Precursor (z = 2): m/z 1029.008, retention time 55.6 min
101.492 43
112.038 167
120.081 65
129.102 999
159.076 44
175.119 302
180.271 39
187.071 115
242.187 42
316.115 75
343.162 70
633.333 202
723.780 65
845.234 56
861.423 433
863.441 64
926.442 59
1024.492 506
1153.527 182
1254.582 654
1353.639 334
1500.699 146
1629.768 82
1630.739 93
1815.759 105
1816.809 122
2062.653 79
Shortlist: {"IKGEEFVTEYPMPVFDR": "very high, 98%"}
Mods: none
Elemental formula: C95H141N21O28S
Monoisotopic mass: 2055.9976 Da
Matched intensity: 62%
Backbone bonds with an ion: 10 of 16
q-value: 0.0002
Source protein: Glycine reductase complex selenoprotein GrdB2 (TPE_2133, S5ZPS2)
Precursor neutral mass: 2056.001 Da
Assignments:
immonium F	120.081
GE-CO internal	159.076
y1	175.119
GE internal	187.071
b2	242.187
GEE internal	316.115
y5	633.333
y7	861.423
y8	1024.492
y9	1153.527
y10	1254.582
y11	1353.639
y12	1500.699
y13	1629.768

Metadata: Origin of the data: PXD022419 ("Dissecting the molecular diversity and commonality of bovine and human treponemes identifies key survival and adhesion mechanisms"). Experimental condition: organism: Treponema pedis; material: cell pellet. Protease used: trypsin. Recorded on Q Exactive.